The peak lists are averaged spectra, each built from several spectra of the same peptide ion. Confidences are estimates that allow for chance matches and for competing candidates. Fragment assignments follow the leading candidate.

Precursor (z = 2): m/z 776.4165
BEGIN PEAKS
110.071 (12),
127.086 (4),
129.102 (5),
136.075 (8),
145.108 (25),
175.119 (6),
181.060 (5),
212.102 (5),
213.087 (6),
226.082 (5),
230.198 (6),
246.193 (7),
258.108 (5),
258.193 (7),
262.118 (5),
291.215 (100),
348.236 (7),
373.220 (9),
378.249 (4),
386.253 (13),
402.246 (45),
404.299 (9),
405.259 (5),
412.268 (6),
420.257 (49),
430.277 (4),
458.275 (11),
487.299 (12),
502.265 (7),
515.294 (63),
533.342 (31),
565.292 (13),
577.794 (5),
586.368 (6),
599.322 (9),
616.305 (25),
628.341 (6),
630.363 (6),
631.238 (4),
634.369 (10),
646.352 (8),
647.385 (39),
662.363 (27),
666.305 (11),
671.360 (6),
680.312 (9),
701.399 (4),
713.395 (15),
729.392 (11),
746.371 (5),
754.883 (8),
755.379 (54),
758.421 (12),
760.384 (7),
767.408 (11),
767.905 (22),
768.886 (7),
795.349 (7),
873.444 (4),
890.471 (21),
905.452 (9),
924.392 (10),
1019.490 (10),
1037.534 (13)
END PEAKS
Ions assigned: 291.215 = y1 +K[iTRAQ4plex]; 420.257 = y2 +E; 533.342 = y3 +I; 647.385 = y4 +N; 890.471 = y6 +NE; 1037.534 = y7 +F; 258.193 = b1 +[iTRAQ4plex]-I; 386.253 = b2 +Q; 515.294 = b3 +E; 662.363 = b4 +F; 905.452 = b6 +NE; 1019.490 = b7 +N; 402.246 = y2-H2O; 630.363 = y4-NH3; 873.444 = y6-NH3; 230.198 = a1; 487.299 = a3; 634.369 = a4; 767.408 = parent-H2O 2+; 767.905 = parent-NH3 2+; 258.108 = internal QE; 262.118 = internal FN; 145.108 = cleaved tag
ID: [iTRAQ4plex]-IQEFNENIEK[iTRAQ4plex] (almost certain)
Modifications: an iTRAQ 4-plex tag on the N-terminus and an iTRAQ 4-plex tag on K10
Formula: C63[13C]6H110N16[15N]2O22
Calculated mass: 1550.8184 Da
Bond coverage: 8 of 9

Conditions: The sample was taken from Plasmodium falciparum. Ion dissociation was performed by HCD.